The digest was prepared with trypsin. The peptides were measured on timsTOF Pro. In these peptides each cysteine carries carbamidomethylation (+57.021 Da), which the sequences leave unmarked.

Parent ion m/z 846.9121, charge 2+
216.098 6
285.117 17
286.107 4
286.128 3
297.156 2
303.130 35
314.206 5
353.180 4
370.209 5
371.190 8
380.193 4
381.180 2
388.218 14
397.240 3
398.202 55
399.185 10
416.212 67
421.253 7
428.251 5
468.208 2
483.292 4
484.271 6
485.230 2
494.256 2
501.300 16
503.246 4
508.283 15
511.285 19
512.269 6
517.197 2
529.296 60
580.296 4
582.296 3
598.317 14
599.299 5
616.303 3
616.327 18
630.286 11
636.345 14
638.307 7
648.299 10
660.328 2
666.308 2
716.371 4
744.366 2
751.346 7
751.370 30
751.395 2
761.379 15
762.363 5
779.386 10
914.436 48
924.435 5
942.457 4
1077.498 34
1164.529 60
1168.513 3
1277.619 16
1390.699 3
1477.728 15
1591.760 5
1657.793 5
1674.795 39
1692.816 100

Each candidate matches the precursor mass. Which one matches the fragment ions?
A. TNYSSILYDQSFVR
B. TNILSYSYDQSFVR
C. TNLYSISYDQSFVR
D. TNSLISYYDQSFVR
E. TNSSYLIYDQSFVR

Select D (TNSLISYYDQSFVR). Matches (b and y ions) = 11 for A, 12 for B, 10 for C, 18 for D and 13 for E.

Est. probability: 0.99
Fragment annotation: 216.098 is b2 | 285.117 is b3-H2O | 286.107 is b3-NH3 | 303.130 is b3 | 314.206 is int(SLI) | 388.218 is a4 | 398.202 is b4-H2O | 399.185 is b4-NH3 | 416.212 is b4 | 421.253 is y3 | 428.251 is int(NSLI) | 501.300 is a5 | 508.283 is y4 | 511.285 is b5-H2O | 512.269 is b5-NH3 | 529.296 is b5 | 598.317 is b6-H2O | 599.299 is b6-NH3 | 616.327 is b6 | 636.345 is y5 | 751.370 is y6 | 751.395 is a7 | 761.379 is b7-H2O | 762.363 is b7-NH3 | 779.386 is b7 | 914.436 is y7 | 924.435 is b8-H2O | 942.457 is b8 | 1077.498 is y8 | 1164.529 is y9 | 1168.513 is b10-NH3 | 1277.619 is y10 | 1390.699 is y11 | 1477.728 is y12 | 1591.760 is y13 | 1692.816 is precursor